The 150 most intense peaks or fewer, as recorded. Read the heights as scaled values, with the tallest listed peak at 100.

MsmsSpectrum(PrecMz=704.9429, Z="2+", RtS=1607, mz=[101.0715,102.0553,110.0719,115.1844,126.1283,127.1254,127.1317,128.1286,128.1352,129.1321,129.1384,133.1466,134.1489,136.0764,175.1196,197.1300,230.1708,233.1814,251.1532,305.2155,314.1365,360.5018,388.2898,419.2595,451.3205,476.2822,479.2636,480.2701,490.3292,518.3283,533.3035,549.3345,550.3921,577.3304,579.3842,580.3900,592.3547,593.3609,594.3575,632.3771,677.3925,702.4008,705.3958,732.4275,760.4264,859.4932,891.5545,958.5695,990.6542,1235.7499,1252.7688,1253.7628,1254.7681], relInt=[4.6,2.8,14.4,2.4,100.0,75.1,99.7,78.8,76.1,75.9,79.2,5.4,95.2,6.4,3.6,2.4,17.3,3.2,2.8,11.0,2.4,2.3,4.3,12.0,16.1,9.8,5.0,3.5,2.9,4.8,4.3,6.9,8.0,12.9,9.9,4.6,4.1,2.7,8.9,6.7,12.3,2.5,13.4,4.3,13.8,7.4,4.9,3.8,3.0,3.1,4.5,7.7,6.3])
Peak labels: 101.0715 (imm Q), 126.1283 (reporter ion), 127.1254 (reporter ion), 127.1317 (reporter ion), 128.1286 (reporter ion), 128.1352 (reporter ion), 129.1321 (reporter ion), 129.1384 (reporter ion), 133.1466 (reporter ion), 134.1489 (reporter ion), 305.2155 (tag ion), 419.2595 (b1+), 451.3205 (y1+), 490.3292 (a2+), 518.3283 (b2+), 550.3921 (y2+), 632.3771 (b3+), 760.4264 (b4+), 859.4932 (b5+), 891.5545 (y5+), 958.5695 (b6+)
Candidates:
  (+304.21)-NVNQVVK(+304.21) | confident
PTMs: a TMTpro tag on the N-terminus and a TMTpro tag on K7
Molecular formula: C50[13C]14H111N13[15N]4O17
Precursor error: +1.2 ppm
Share of listed intensity explained: 80%
Bonds covered: 6 of 6
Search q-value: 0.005
Residues whose order the peaks leave open: none

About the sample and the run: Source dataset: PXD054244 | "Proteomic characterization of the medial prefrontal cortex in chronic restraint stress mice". The sample comes from Mus musculus. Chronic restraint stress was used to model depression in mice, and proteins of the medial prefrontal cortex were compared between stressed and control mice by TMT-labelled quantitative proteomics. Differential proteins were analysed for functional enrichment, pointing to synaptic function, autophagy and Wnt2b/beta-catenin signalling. Sample details: material: medial prefrontal cortex. Protease used: trypsin. The instrument in this experiment was Orbitrap Fusion Lumos.